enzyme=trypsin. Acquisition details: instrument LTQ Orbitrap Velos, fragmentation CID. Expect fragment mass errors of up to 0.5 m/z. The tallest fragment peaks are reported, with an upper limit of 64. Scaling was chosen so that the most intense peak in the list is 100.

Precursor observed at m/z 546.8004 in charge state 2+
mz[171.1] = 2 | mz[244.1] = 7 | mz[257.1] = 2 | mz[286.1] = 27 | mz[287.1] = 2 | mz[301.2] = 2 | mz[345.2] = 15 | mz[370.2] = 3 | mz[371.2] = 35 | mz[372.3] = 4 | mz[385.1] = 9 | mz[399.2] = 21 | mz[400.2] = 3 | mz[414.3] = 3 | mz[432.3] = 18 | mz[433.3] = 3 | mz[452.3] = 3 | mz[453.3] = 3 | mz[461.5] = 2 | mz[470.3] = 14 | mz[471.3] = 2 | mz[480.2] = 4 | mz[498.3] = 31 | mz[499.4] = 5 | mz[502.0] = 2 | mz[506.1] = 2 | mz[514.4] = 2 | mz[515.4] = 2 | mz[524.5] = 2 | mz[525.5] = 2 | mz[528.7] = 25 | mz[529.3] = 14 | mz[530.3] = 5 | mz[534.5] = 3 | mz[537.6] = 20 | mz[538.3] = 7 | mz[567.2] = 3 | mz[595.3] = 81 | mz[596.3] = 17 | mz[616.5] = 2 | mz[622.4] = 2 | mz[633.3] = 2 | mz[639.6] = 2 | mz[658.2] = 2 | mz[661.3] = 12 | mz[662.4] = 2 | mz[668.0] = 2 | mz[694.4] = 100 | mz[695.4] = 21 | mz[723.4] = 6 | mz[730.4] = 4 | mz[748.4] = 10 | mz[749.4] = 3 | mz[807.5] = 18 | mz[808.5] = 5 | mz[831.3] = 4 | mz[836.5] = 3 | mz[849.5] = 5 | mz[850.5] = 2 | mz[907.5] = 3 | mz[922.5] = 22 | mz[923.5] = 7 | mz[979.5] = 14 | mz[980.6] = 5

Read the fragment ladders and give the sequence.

A neutral mass of 1091.586 Da follows from the precursor at m/z 546.8004 with charge 2+.

y-ion ladder, read starting at the C-terminus, from H2O plus a proton (19.018):
y2 244.1: +225.1 = a gap, perhaps K/Q + P
y3 345.2: +101.1 = T
y4 432.3: +87.1 = S
y5 595.3: +163.0 = Y
y6 694.4: +99.1 = V
y7 807.5: +113.1 = L/I
y8 922.5: +115.0 = D
y9 979.5: +57.0 = G
Mass difference, last y ion to MH+: 113.1 = L/I

b ladder (N-terminus first), start = proton (1.007):
b2 171.1: +170.1 = a gap, perhaps A + V, or G + L/I
b3 286.1: +115.0 = D
b4 399.2: +113.1 = L/I
b5 498.3: +99.1 = V
b6 661.3: +163.0 = Y
b7 748.4: +87.1 = S
b8 849.5: +101.1 = T
Last b ion to MH+ minus water: 225.1 = a gap, perhaps K/Q + P

The steps fix LGDLVYST[225.1], where a mass stands for residues that they leave open. I and L are not distinguished.

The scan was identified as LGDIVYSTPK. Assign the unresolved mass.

225.1: PK, 225.148 by calculation
The whole peptide comes to 1091.586 Da, against 1091.586 measured.

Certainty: 99%
Peaks accounted for:
694.4,y6+
595.3,y5+
371.2,a4+
498.3,b5+
286.1,b3+
922.5,y8+
399.2,b4+
695.4,y6+ isotope
537.6,prec-H2O++
432.3,y4+
807.5,y7+
596.3,y5+ isotope
345.2,y3+
979.5,y9+
470.3,a5+
661.3,b6+
748.4,b7+
923.5,y8+ isotope
244.1,y2+
849.5,b8+
980.6,y9+ isotope
808.5,y7+ isotope
499.4,b5+ isotope
480.2,b5-H2O+
831.3,b8-H2O+
730.4,b7-H2O+
414.3,y4-H2O+
400.2,b4+ isotope
433.3,y4+ isotope
749.4,b7+ isotope
662.4,b6+ isotope
633.3,a6+
171.1,b2+
850.5,b8+ isotope